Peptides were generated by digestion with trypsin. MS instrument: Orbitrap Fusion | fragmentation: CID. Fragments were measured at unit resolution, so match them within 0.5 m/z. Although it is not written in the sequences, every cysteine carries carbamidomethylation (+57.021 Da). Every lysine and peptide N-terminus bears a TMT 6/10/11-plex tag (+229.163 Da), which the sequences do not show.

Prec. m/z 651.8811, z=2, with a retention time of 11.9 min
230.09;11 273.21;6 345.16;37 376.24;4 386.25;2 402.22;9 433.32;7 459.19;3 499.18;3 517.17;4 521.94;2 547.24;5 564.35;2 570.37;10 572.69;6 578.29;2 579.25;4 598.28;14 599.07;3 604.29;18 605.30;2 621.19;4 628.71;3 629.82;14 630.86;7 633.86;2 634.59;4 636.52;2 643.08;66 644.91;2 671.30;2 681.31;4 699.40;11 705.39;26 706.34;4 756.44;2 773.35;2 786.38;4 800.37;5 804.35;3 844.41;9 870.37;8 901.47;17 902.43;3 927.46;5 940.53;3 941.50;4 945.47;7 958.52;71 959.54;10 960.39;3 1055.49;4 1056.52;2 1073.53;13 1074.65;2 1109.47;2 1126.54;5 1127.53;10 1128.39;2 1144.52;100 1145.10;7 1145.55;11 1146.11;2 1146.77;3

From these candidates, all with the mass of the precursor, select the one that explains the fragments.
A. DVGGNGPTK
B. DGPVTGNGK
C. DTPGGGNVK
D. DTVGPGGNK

B. Per candidate, the matched b and y ions number 5 for A, 16 for B, 4 for C and 8 for D.

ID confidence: confident
Identified fragments: b1 at 345.16, y1 at 376.24, b2 at 402.22, y2 at 433.32, b3 at 499.18, y3 at 547.24, a4 at 570.37, b4 at 598.28, y4 at 604.29, y4 isotope at 605.30, parent-H2O^2+ at 643.08, b5-H2O at 681.31, b5 at 699.40, y5 at 705.39, y5 isotope at 706.34, b6 at 756.44, y6-H2O at 786.38, y6 at 804.35, b7 at 870.37, y7 at 901.47, y7 isotope at 902.43, b8 at 927.46, y8-H2O at 940.53, y8-NH3 at 941.50, y8 at 958.52, y8 isotope at 959.54